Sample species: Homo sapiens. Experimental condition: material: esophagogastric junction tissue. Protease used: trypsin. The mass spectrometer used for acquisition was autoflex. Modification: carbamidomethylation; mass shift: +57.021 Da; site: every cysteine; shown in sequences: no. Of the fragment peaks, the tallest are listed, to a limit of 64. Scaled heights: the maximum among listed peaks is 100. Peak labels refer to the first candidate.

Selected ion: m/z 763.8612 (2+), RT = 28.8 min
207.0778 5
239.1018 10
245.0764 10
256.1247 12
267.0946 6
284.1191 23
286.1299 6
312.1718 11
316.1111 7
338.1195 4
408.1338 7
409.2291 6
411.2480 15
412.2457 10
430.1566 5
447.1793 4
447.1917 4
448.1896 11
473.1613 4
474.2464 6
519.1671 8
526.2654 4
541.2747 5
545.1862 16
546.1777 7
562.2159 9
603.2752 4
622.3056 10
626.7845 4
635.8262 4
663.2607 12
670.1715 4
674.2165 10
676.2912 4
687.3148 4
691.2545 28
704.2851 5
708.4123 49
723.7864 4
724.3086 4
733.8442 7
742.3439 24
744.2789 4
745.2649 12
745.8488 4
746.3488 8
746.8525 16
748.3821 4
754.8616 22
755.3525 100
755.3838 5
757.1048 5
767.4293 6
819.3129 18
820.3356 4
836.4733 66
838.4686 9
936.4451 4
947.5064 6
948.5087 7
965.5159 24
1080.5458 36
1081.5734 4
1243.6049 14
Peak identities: 312.1718 [y2], 411.2480 [y3], 708.4123 [y6], 836.4733 [y8], 965.5159 [y9], 1080.5458 [y10], 1243.6049 [y11], 622.3056 [y11 2+], 284.1191 [b2], 447.1917 [b3], 562.2159 [b4], 691.2545 [b5], 819.3129 [b7], 947.5064 [y9-H2O], 267.0946 [b2-NH3], 430.1566 [b3-NH3], 545.1862 [b4-NH3], 744.2789 [b6-H2O], 745.2649 [b6-NH3], 256.1247 [a2], 663.2607 [a5], 754.8616 [precursor-H2O 2+], 755.3525 [precursor-NH3 2+], 245.0764 [internal DE], 316.1111 [internal DEA], 948.5087 [y9-H2O M+1]
Top candidate: [Delta:H(2)C(2)]-QEYDEAGPSIVHR 85% / something else 15%
Share of listed intensity explained: 68% | Backbone bonds with an ion: 7 of 12 | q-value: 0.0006 | Observed mass: 1525.708 Da | Residues the ladder does not order: Q1-E2, A6-G7, P8-I10, H12-R13